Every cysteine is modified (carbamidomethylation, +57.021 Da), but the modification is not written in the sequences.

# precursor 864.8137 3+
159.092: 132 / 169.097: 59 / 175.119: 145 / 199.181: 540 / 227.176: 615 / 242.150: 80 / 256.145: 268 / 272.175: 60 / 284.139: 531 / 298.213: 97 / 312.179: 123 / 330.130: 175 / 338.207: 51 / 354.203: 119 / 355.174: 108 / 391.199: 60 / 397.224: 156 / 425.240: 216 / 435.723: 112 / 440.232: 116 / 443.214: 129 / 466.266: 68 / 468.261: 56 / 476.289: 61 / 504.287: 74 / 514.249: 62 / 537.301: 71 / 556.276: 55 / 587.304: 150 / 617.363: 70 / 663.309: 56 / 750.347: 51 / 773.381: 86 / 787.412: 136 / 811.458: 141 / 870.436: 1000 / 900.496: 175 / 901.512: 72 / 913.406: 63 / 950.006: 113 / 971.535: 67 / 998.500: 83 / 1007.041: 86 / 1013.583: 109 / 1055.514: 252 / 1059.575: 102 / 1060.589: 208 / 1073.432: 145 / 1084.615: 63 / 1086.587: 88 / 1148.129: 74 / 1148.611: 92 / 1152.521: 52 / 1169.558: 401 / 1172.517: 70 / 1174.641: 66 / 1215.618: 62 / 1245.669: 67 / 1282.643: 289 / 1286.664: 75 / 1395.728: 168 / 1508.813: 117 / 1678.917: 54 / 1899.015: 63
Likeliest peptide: LLAPWIGYGLLLLNGQPWFQHR (confidence 0.99)
Modifications: none
Molecular formula: C127H186N32O27
Matched intensity: 67%
Bonds covered: 17 of 21
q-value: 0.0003
From protein: Cytochrome P450 4A10 (Cyp4a10, P08516)
Position in protein: 121-142
Fragment annotation: 159.092: Imm-W | 169.097: internal-AP | 175.119: y1 | 199.181: a2 | 227.176: b2 | 256.145: internal-PW-CO | 284.139: internal-PW | 298.213: b3 | 312.179: y2 | 355.174: internal-APW | 391.199: internal-IGYG | 397.224: internal-PWI | 435.723: y6++ | 440.232: y3 | 468.261: internal-LAPW | 587.304: y4 | 773.381: y5 | 811.458: y13++ | 870.436: y6 | 950.006: y16++ | 971.535: b9 | 998.500: y7 | 1055.514: y8 | 1084.615: b10 | 1152.521: y9-NH3 | 1169.558: y9 | 1282.643: y10 | 1395.728: y11 | 1508.813: y12 | 1678.917: y14 | 1899.015: y16

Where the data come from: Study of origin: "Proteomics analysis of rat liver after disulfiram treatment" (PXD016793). The sample was obtained from Rattus norvegicus. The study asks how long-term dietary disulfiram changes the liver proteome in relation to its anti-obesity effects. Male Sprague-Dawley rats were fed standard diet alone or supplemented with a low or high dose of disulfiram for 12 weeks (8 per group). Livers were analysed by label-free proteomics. Conditions of this sample: strain: Sprague-Dawley; material: liver; treatment: disulfiram; dose: 100 mg/kg body weight; medium: standard diet; time: 12 weeks. The sample was digested using trypsin. Acquisition details: instrument Q Exactive, fragmentation HCD.